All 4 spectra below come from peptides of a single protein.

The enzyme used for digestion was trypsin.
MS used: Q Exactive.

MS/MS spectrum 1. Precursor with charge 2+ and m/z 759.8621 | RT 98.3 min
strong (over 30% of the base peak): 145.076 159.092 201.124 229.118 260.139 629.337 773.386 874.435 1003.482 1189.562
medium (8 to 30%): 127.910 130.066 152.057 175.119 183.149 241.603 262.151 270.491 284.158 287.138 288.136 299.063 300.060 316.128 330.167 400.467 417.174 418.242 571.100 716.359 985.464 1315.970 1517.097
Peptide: DLTWETGSPNGVSR
Estimated probability: 99%
Peak assignments:
ion	m/z
immonium W	159.092
y1	175.119
a2	201.124
b2	229.118
TW-CO internal	260.139
y2	262.151
TW internal	288.136
WE internal	316.128
b3	330.167
TWE internal	417.174
y4	418.242
y6	629.337
y7	716.359
y8	773.386
y9	874.435
y10-H2O	985.464
y10	1003.482
y11	1189.562

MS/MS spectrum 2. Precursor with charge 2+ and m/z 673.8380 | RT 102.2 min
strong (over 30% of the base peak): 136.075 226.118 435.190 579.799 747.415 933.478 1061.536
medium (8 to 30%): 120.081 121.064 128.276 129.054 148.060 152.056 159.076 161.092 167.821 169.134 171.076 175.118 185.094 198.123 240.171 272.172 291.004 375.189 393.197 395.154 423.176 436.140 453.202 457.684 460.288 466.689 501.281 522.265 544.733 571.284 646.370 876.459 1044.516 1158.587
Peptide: TSPQGETWTAIR
Estimated probability: 99%
Peak assignments:
ion	m/z
a2	161.092
b2-H2O	171.076
y1	175.118
SP internal	185.094
PQ-CO internal	198.123
PQ internal	226.118
y4	460.288
y9-H2O++	522.265
y10-NH3++	571.284
y10++	579.799
y5	646.370
y6	747.415
y7	876.459
y8	933.478
y9-NH3	1044.516
y9	1061.536
y10	1158.587

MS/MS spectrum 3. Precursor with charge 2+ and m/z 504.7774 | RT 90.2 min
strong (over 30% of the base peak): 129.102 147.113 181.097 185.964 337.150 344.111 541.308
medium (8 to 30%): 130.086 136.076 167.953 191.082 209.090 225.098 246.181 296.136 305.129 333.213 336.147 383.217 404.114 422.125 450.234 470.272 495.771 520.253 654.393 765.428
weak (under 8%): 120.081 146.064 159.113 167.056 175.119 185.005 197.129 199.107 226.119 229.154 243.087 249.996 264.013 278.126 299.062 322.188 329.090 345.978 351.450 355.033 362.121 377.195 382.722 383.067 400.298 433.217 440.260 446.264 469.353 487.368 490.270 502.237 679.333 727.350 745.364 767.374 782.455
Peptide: EPQLAHSVK
Estimated probability: 99%
Peak assignments:
ion	m/z
y1-H2O	129.102
y1-NH3	130.086
y1	147.113
a2	199.107
b2-H2O	209.090
HS internal	225.098
PQ internal	226.119
y2-NH3	229.154
y2	246.181
AHS-H2O internal	278.126
AHS internal	296.136
LAH internal	322.188
y3	333.213
b3-H2O	337.150
y7-H2O++	382.722
y7-NH3++	383.217
y8++	440.260
b4-H2O	450.234
y4	470.272
prec-H2O++	495.771
y5	541.308
y6	654.393
b7-H2O	745.364
y7-NH3	765.428
y7	782.455

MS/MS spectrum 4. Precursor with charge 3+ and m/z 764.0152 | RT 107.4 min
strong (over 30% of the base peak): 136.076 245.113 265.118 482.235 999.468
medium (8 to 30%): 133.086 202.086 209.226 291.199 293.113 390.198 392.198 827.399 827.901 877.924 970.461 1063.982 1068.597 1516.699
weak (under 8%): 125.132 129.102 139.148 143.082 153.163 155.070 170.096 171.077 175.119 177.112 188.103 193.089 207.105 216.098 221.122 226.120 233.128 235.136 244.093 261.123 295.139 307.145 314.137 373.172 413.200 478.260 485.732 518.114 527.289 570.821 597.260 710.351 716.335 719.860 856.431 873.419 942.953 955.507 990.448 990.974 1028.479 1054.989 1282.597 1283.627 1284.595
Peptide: YEGGETSQRPSQPYIDYGSR
Estimated probability: 99%
Peak assignments:
ion	m/z
immonium Y	136.076
y1	175.119
SQ-CO internal	188.103
SQ internal	216.098
QP internal	226.120
PY-CO internal	233.128
EGG internal	244.093
PY internal	261.123
a2	265.118
b2	293.113
y4	482.235
y8++	485.732
y5	597.260
y6	710.351
y12++	719.860
y14++	827.399
y14++ 13C	827.901
y7	873.419
y15++	877.924
y8	970.461
y18-H2O++	990.448
y18++	999.468
y19-H2O++	1054.989
y19++	1063.982
y11	1282.597

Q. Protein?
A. Laccase abr2 (abr2, E9RBR0, Aspergillus fumigatus).

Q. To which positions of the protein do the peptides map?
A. DLTWETGSPNGVSR (25-38), EPQLAHSVK (314-322), YEGGETSQRPSQPYIDYGSR (363-382), TSPQGETWTAIR (531-542).

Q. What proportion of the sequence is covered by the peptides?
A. covered=55; length=587 residues; coverage=9%